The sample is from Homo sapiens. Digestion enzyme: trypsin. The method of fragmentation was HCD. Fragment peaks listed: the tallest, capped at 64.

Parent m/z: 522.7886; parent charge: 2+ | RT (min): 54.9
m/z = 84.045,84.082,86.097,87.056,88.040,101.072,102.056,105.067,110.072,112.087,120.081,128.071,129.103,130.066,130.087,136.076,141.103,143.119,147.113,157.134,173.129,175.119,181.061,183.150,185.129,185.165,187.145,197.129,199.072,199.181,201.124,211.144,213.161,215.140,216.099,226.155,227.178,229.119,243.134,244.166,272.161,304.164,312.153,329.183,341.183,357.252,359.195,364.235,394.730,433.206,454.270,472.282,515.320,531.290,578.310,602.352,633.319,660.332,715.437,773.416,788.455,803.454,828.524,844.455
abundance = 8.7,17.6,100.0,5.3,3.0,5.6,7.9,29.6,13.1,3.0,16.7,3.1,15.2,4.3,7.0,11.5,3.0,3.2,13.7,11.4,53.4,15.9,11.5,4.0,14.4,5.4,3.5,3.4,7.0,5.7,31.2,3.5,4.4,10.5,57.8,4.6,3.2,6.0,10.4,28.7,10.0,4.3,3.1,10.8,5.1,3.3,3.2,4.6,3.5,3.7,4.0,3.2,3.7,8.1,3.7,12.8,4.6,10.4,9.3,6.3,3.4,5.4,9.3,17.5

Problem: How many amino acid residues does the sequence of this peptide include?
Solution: 9 residues long.

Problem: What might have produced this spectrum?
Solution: SIALELNER, 99%

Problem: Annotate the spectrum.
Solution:
84.045: imm. E-H2O
86.097: imm. L/I
87.056: imm. N
102.056: imm. E
112.087: imm. R-NH3
173.129: a2
175.119: y1
201.124: b2
244.166: a3
272.161: b3
304.164: y2
531.290: y4
660.332: y5
773.416: y6
844.455: y7